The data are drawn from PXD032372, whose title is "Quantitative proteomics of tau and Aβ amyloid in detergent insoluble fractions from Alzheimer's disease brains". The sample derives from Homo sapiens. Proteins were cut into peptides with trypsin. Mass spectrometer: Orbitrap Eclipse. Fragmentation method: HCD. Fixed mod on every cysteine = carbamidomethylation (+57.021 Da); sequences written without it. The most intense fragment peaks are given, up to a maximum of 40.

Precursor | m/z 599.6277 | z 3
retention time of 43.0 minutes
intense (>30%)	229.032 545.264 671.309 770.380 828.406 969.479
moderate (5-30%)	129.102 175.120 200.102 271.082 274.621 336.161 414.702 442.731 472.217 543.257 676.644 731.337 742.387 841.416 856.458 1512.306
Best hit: RGEEAQVAQPWPEGSR - confident, 99%
Precursor mass error: +0.6 ppm | Bond coverage: 9 of 15 | Measured neutral mass: 1795.861 Da | Residues the ladder does not order: R1-E4, P12-S15
Peak identities:
y1 175.120
AQ internal 200.102
b6^2+ 336.161
y7^2+ 414.702
b4 472.217
b5 543.257
y5 545.264
b6 671.309
y6 731.337
a7 742.387
b7 770.380
y7 828.406
b8 841.416
b9 969.479